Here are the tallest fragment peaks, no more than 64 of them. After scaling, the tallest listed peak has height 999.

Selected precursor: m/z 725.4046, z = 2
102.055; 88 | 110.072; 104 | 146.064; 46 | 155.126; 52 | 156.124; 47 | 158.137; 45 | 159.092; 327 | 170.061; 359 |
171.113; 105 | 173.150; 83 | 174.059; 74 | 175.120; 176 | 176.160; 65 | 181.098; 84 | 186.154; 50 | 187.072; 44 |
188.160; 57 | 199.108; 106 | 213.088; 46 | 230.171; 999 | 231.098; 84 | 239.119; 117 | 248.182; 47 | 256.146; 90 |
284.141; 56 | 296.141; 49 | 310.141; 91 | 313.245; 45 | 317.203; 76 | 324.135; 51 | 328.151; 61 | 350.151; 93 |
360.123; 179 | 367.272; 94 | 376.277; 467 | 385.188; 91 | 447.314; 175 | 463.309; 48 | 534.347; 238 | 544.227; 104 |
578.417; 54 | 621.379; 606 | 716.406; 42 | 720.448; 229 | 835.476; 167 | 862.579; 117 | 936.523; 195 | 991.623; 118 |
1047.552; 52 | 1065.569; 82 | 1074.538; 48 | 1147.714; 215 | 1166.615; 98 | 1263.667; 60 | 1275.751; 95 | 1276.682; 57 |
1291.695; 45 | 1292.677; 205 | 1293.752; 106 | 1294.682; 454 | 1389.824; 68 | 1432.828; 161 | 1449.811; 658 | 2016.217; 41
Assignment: [+42.0106]-MEGVEEK[+229.1629]K[+229.1629] (high)
Mods: acetylation on the N-terminus, a TMT 6/10/11-plex tag on K7 and a TMT 6/10/11-plex tag on K8
Calculated mass: 1448.7951 Da
Precursor error: -0.3 ppm
Protein: Large ribosomal subunit protein uL30 (RPL7, P18124)
Protein positions: 1-8
Taxon: Homo sapiens
Order not shown by the fragments: E6-K7
Ion assignments: 102.055: immonium E, 146.064: a(1), 174.059: b(1), 230.171: cleaved tag, 360.123: b(3), 376.277: y(1), 716.406: parent-H2O++, 862.579: y(3), 991.623: y(4), 1074.538: b(7), 1147.714: y(6), 1449.811: parent

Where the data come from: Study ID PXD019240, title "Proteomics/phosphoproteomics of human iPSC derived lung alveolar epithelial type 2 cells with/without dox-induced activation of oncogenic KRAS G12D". Species sampled: Homo sapiens. Experimental condition: strain: iPSC line with NKX2-1 GFP and SFTPC tdTomato reporters; material: iPSC-derived alveolar epithelial type 2 cells; genotype: doxycycline-inducible KRAS G12D in AAVS1; extract: whole proteome; tmt mix: doxycycline vs vehicle. The protease used was trypsin. Note that the instrument was Q Exactive HF-X. Note that fragments of known charge are reported as if singly charged.